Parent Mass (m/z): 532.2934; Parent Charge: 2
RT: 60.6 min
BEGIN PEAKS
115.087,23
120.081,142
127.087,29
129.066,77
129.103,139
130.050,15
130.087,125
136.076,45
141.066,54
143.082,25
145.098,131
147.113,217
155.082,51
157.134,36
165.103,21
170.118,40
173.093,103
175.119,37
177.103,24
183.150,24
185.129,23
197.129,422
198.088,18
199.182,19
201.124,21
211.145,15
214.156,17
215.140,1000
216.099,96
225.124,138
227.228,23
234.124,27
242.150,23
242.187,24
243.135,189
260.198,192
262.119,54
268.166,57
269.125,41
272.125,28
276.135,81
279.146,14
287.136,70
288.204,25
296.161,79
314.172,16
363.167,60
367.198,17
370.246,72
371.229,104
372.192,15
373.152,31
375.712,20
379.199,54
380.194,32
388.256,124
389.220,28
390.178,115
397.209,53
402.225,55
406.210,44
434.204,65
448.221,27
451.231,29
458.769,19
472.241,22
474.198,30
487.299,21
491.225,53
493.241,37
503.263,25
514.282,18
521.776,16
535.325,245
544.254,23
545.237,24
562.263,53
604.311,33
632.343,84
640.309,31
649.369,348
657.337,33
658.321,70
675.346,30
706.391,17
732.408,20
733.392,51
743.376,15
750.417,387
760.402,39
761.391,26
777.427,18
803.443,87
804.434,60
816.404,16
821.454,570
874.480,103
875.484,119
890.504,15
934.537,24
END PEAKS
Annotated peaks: {"147.113": "y1 +K", "260.198": "y2 +L", "388.256": "y3 +Q", "535.325": "y4 +F", "268.166": "y4 2+", "649.369": "y5 +N", "750.417": "y6 +T", "375.712": "y6 2+", "821.454": "y7 +A", "934.537": "y8 +L", "243.135": "b2 +EL", "314.172": "b3 +A", "129.103": "y1-H2O", "130.087": "y1-NH3", "242.187": "y2-H2O", "370.246": "y3-H2O", "371.229": "y3-NH3", "632.343": "y5-NH3", "732.408": "y6-H2O", "733.392": "y6-NH3", "367.198": "y6-NH3 2+", "803.443": "y7-H2O", "804.434": "y7-NH3", "402.225": "y7-H2O 2+", "458.769": "y8-H2O 2+", "225.124": "b2-H2O", "296.161": "b3-H2O", "397.209": "b4-H2O", "658.321": "b6-H2O", "215.140": "a2", "145.098": "AT-CO internal", "155.082": "AT-H2O internal", "157.134": "LA-CO internal", "173.093": "AT internal", "185.129": "LA internal", "198.088": "TN-H2O internal", "214.156": "QL-CO internal", "216.099": "TN internal", "234.124": "NF-CO internal", "242.150": "QL internal", "262.119": "NF internal", "269.125": "ATN-H2O internal", "276.135": "FQ internal", "287.136": "ATN internal", "363.167": "TNF internal", "389.220": "FQL internal", "390.178": "NFQ internal", "434.204": "ATNF internal", "491.225": "TNFQ internal", "503.263": "NFQL internal", "120.081": "F immonium"}
Leading candidate: ELATNFQLK
Certainty: 0.99
Modifications: none; Chemical formula: C48H78N12O15; Theoretical neutral mass: 1062.5710 Da; Bond coverage: 8 of 8; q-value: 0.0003; Observed mass: 1062.572 Da

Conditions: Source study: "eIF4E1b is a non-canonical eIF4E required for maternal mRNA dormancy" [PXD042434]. The analysed material came from Danio rerio. The study asks how the germline-specific cap-binding protein eIF4E1b stores and represses maternal mRNAs in zebrafish. Interaction partners were identified by anti-GFP immunoprecipitation with mass spectrometry from oocytes and embryos expressing GFP-tagged eIF4E1b or eIF4E1c, with wild-type lysates as bead controls. TMT proteomics of embryo stages and proteomics of mutant gonads were also performed. The protease used was trypsin. Fragmentation was carried out by HCD.